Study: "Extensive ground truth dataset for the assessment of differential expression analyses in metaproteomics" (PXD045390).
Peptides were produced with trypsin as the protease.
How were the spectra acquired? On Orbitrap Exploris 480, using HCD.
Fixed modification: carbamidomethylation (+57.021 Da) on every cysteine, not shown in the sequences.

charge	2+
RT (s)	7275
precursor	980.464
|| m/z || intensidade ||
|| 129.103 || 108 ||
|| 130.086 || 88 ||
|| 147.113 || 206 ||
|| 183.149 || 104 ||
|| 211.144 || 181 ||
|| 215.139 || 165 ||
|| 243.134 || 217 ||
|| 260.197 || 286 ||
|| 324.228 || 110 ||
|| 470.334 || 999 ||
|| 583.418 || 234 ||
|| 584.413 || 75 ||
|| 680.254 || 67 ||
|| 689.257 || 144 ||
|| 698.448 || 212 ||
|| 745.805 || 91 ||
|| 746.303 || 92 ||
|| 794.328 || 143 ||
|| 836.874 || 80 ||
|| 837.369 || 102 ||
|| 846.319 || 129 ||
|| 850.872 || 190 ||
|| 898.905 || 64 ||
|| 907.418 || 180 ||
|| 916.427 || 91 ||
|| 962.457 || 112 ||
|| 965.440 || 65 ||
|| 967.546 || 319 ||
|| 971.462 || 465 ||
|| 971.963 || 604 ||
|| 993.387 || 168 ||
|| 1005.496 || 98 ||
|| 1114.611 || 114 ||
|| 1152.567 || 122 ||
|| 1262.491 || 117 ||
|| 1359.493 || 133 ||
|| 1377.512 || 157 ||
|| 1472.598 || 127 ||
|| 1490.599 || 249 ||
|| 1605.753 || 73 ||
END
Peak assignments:
470.334	y(4)
971.963	precursor-18^2+i
971.462	precursor-18^2
967.546	y(9)
260.197	y(2)
1490.599	b(13)
583.418	y(5)
243.134	b(2)
698.448	y(6)
147.113	y(1)
211.144	internal IP
993.387	b(8)
215.139	a(2)
1377.512	b(12)
1359.493	b(12)-18
846.319	b(7)
1472.598	b(13)-18
1262.491	b(11)
1114.611	y(10)
324.228	internal IPI
129.103	y(1)-18
183.149	internal IP-28
130.086	y(1)-17
Best match: ELLSSYDFPGDDIPIIK + a calcium ion in place of two protons (+37.947 Da) (site open) (high)
Source protein: Elongation factor Tu (tuf1, Q1MIE3)